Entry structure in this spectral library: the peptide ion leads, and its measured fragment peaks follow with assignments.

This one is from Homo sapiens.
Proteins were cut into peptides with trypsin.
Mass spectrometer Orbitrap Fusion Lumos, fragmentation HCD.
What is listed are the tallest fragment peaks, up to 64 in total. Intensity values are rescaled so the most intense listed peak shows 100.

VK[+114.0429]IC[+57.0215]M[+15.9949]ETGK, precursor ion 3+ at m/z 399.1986
* 110.071 = 14%
* 115.050 = 16%
* 120.081 = 11%
* 129.102 = 94% [y_1-H2O]
* 130.086 = 18% [y_1-NH3]
* 133.043 = 34% [imm. C(cam)]
* 136.075 = 74%
* 141.102 = 33%
* 143.117 = 14%
* 147.112 = 30% [y_1]
* 158.092 = 9%
* 169.133 = 32%
* 175.119 = 37%
* 178.217 = 45%
* 186.123 = 12% [y_2-H2O]
* 197.128 = 26%
* 199.071 = 11%
* 204.134 = 42% [y_2]
* 214.118 = 38%
* 225.644 = 23%
* 243.144 = 12%
* 253.129 = 12%
* 271.140 = 76%
* 271.213 = 11%
* 286.149 = 17%
* 299.208 = 14%
* 303.178 = 34%
* 305.182 = 41% [y_3]
* 321.222 = 12%
* 322.518 = 17%
* 328.523 = 14%
* 349.732 = 75%
* 352.856 = 11%
* 354.191 = 12%
* 356.229 = 21%
* 358.861 = 21%
* 371.236 = 8%
* 372.194 = 9%
* 389.250 = 26%
* 395.692 = 9%
* 416.215 = 34% [y_4-H2O]
* 434.225 = 23% [y_4]
* 446.182 = 17%
* 455.298 = 10% [b_3]
* 459.739 = 11%
* 463.209 = 100%
* 496.227 = 9%
* 502.336 = 35%
* 504.759 = 10%
* 517.262 = 16% [y_5-CH4SO]
* 569.261 = 9%
* 581.258 = 17% [y_5]
* 601.404 = 38%
* 615.329 = 10% [b_4]
* 626.273 = 20%
* 677.295 = 37% [y_6-CH4SO]
* 698.456 = 26%
* 713.303 = 27%
* 723.281 = 8% [y_6-H2O]
* 741.292 = 28% [y_6]
* 790.381 = 26% [y_7-CH4SO]
* 842.347 = 25%
* 854.373 = 19% [y_7]
* 918.468 = 9%
Confidence: high